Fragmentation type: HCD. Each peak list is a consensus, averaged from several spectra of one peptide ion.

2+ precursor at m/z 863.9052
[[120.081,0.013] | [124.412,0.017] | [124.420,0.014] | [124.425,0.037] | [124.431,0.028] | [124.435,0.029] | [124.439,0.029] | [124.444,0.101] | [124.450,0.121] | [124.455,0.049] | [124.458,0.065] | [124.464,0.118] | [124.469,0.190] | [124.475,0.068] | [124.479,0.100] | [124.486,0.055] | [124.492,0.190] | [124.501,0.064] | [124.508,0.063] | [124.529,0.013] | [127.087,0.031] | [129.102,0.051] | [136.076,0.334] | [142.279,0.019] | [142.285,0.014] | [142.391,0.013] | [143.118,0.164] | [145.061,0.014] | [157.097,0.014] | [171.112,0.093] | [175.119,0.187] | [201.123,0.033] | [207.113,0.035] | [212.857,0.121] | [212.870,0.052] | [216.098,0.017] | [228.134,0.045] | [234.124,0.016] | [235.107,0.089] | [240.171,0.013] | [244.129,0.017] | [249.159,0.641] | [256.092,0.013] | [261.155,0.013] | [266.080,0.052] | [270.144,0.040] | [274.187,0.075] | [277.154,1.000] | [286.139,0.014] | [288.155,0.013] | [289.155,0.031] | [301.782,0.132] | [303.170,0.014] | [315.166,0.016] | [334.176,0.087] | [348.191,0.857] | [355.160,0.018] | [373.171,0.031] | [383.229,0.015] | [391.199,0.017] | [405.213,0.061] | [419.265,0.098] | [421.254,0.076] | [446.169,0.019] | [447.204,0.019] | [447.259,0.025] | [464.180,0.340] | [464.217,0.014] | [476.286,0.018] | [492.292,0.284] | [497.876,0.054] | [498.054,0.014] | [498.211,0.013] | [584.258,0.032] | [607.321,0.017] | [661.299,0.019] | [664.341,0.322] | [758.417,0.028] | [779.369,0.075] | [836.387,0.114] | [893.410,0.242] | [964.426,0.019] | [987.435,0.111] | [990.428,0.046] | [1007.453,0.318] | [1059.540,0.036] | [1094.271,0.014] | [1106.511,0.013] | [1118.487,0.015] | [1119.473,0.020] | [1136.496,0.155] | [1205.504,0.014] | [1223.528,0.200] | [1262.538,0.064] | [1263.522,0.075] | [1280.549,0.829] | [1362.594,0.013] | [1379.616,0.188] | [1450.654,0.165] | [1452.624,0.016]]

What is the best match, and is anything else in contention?
1. LYAVGSENGGDGDAFVR 0.99

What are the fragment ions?
175.119  y1
274.187  y2
421.254  y3
492.292  y4
607.321  y5
664.341  y6
779.369  y7
836.387  y8
893.410  y9
447.204  y9++
1007.453  y10
1136.496  y11
1223.528  y12
1280.549  y13
1379.616  y14
1450.654  y15
277.154  b2
348.191  b3
447.259  b4
990.428  y10-NH3
1118.487  y11-H2O
1119.473  y11-NH3
1262.538  y13-H2O
1263.522  y13-NH3
1362.594  y14-NH3
249.159  a2
419.265  a4
129.102  int(VG-CO)
143.118  int(AV-CO)
145.061  int(GS)
157.097  int(VG)
171.112  int(AV)
207.113  int(YA-CO)
228.134  int(AVG)
235.107  int(YA)
244.129  int(VGS)
315.166  int(AVGS)
334.176  int(YAV)
373.171  int(VGSE)
391.199  int(YAVG)
120.081  immonium F
136.076  immonium Y

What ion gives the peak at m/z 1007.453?
The signal at m/z 1007.453 is annotated y10: the last 10 residues (NGGDGDAFVR), charge 1+.

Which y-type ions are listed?
y1, y2, y3, y4, y5, y6, y7, y8, y9, y10, y11, y12, y13, y14 and y15.

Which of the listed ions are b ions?
b2, b3 and b4.